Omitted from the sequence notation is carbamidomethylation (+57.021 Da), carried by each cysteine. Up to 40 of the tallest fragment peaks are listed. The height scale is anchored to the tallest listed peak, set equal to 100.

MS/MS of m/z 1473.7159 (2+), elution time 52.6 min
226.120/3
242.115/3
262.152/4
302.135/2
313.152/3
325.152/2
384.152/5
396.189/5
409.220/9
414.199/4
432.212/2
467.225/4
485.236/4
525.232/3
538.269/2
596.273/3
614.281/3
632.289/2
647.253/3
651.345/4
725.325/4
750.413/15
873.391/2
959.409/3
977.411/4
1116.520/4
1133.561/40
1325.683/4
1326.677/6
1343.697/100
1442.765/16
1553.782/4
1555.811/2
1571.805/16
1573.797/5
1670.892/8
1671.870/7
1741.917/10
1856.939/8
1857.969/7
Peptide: ASTATAEETDIDAVEVPLPGNDVLEFSR (firm, 99%)
Modified residues: none
Intensity explained: 85%
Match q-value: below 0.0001
Residues the ladder does not order: A1-T5, A6-E7, E8-D10, P17-L18, P19-D22, S27-R28
Labelled peaks: 1343.697 (y12), 1133.561 (y10), 1442.765 (y13), 1571.805 (y14), 750.413 (y6), 1741.917 (y16), 409.220 (y3), 1670.892 (y15), 1856.939 (y17), 1326.677 (y12-NH3), 384.152 (internal-PGND), 1553.782 (y14-H2O), 977.411 (b10), 414.199 (b5-H2O), 651.345 (y5), 262.152 (y2), 1325.683 (y12-H2O), 485.236 (b6-H2O), 1116.520 (y10-NH3), 242.115 (b3-H2O), 313.152 (b4-H2O), 614.281 (b7-H2O), 538.269 (y4), 302.135 (internal-TAE), 432.212 (b5), 632.289 (b7)

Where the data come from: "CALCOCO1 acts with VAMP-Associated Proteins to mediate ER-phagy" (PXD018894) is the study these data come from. Origin (species): Homo sapiens. Experimental condition: strain: Flp-In T-REx HEK293; material: cell lysate; genotype: stable expression of EGFP-CALCOCO1; treatment: bait: EGFP-CALCOCO1; extract: GFP immunoprecipitate. The proteins were cleaved with trypsin. Data were collected with HCD fragmentation on Q Exactive.